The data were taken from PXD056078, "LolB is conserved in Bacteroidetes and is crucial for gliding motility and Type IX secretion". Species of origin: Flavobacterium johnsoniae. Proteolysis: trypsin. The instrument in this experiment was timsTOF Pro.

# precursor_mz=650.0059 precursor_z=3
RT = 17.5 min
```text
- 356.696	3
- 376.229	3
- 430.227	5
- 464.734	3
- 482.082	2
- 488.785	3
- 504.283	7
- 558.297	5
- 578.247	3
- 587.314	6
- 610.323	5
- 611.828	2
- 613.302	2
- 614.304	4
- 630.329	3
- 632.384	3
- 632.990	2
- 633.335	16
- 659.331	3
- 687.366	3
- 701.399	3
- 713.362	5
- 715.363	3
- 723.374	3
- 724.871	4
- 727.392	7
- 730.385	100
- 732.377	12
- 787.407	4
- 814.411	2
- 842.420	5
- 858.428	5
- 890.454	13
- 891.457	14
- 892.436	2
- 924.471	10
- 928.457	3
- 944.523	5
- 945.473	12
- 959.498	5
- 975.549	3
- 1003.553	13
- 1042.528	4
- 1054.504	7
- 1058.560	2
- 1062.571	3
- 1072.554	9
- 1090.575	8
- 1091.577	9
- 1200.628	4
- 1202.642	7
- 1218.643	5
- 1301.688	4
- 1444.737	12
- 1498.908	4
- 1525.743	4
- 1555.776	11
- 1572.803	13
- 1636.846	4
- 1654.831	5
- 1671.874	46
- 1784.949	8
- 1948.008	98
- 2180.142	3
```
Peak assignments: {"633.335": "y_5", "730.385": "y_6", "858.428": "y_7", "945.473": "y_8", "1058.560": "y_9", "1444.737": "y_12", "1572.803": "y_13", "1671.874": "y_14", "1784.949": "y_15", "376.229": "b_3", "504.283": "b_4", "632.384": "b_5", "890.454": "b_7", "1003.553": "b_8", "1090.575": "b_9", "1218.643": "b_10", "713.362": "y_6-NH3", "356.696": "y_6-H2O++", "928.457": "y_8-NH3", "464.734": "y_8-NH3++", "1555.776": "y_13-NH3", "1654.831": "y_14-NH3", "1072.554": "b_9-H2O", "1200.628": "b_10-H2O", "814.411": "b_14-H2O++", "892.436": "b_15-H2O++", "975.549": "a_8", "1948.008": "parent", "891.457": "b_7 isotope", "1091.577": "b_9 isotope"}
Proposed peptide: YLVQKEEISQPSENRK
Assignment confidence: very strong, 99%
PTMs: none; Formula: C84H138N24O29; Share of listed intensity explained: 75%; Cleavages seen: 10 of 15; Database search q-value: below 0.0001; Taxon: Flavobacterium johnsoniae; Precursor neutral mass: 1946.996 Da; Order not shown by the fragments: S12-K16